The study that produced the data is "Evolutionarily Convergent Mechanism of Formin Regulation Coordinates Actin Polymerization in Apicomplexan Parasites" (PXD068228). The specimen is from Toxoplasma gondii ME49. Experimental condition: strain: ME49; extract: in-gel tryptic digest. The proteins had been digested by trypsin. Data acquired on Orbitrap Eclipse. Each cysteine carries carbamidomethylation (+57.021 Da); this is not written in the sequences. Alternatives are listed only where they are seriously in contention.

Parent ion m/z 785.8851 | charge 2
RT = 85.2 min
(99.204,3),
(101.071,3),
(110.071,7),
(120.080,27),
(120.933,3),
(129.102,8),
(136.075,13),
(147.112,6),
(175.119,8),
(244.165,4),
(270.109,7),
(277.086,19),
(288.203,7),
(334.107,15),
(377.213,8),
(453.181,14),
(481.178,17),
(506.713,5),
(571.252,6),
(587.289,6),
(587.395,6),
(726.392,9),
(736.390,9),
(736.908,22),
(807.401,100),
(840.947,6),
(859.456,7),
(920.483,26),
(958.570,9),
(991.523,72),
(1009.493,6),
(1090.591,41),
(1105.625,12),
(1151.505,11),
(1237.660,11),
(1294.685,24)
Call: M[Oxidation]EGFVAIPFADTTR (confidence 99%)
PTMs: oxidation on M1; Bond coverage: 8 of 13; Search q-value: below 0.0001; Taxon: Toxoplasma gondii
Marked peaks: 175.12 (y1), 377.21 (y3), 807.40 (y7), 920.48 (y8), 991.52 (y9), 1090.59 (y10), 1237.66 (y11), 1294.69 (y12), 277.09 (b2), 334.11 (b3), 481.18 (b4), 270.11 (b3-CH4SO), 453.18 (a4), 120.08 (F immonium)